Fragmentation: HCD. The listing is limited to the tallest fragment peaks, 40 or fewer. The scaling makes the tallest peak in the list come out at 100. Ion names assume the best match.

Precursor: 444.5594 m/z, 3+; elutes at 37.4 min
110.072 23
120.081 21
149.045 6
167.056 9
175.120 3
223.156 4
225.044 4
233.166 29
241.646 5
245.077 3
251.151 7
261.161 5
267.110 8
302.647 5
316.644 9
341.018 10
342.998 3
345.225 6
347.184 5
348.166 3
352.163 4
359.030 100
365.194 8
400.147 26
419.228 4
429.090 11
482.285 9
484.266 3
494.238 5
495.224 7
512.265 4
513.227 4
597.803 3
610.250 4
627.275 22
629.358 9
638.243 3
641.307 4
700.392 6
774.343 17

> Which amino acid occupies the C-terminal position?
R, arginine.

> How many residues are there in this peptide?
The peptide is 11 residues long.

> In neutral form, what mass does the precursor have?
By the relation M = (m/z − 1.00728) × 3, M is 1330.656 Da.

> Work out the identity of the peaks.
y1 = 175.120, y3 = 345.225, y4 = 482.285, y4^2+ = 241.646, y5 = 629.358, y6 = 700.392, y7^2+ = 419.228, y10^2+ = 597.803, b2 = 251.151, b4 = 495.224, b5^2+ = 316.644, b6^2+ = 352.163, b3-H2O = 348.166, a2 = 223.156, H immonium = 110.072, F immonium = 120.081

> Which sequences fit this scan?
HLDEHAFHGLR - 0.99

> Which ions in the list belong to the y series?
y1, y3, y4, y5, y6, y7 and y10.

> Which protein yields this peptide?
Amphoterin-induced protein 3 (AMIGO3, Q86WK7), residues 147 to 157.

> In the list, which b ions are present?
b2, b4, b5 and b6.

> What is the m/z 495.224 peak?
m/z 495.224, ion b4, the first 4 residues (HLDE), charge 1+.